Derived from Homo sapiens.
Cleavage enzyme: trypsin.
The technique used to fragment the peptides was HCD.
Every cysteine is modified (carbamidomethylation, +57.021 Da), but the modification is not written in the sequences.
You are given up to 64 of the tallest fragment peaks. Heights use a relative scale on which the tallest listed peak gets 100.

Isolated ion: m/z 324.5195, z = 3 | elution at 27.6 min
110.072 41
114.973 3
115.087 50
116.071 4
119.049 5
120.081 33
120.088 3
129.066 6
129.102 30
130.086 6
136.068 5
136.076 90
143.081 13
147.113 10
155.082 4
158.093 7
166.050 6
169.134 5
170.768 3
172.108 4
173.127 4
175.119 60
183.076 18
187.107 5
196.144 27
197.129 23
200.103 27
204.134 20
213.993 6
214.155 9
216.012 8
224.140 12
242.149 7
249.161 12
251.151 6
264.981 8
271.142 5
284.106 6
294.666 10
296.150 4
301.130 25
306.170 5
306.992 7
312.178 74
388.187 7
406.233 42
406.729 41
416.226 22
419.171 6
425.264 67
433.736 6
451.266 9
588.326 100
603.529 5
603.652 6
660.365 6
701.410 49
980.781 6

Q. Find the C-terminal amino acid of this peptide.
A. R = arginine.

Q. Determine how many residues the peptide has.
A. It has 8 residues.

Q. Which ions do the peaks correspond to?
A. 110.072 (imm(H)), 115.087 (a2), 136.076 (imm(Y)), 143.081 (b2), 158.093 (y1-NH3), 172.108 (int(AQ-CO)), 175.119 (y1), 200.103 (int(AQ)), 214.155 (int(QL-CO)), 242.149 (int(QL)), 251.151 (int(LH)), 271.142 (b3), 294.666 (y4++), 312.178 (y2), 406.729 (y6-NH3++), 425.264 (y3), 588.326 (y4), 701.410 (y5)

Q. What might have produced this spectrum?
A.
  AAQLYLHR, firm

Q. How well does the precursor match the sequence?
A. The deviation from the calculated m/z of 324.5189 is +1.9 ppm.

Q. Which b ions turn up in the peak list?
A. b2 and b3.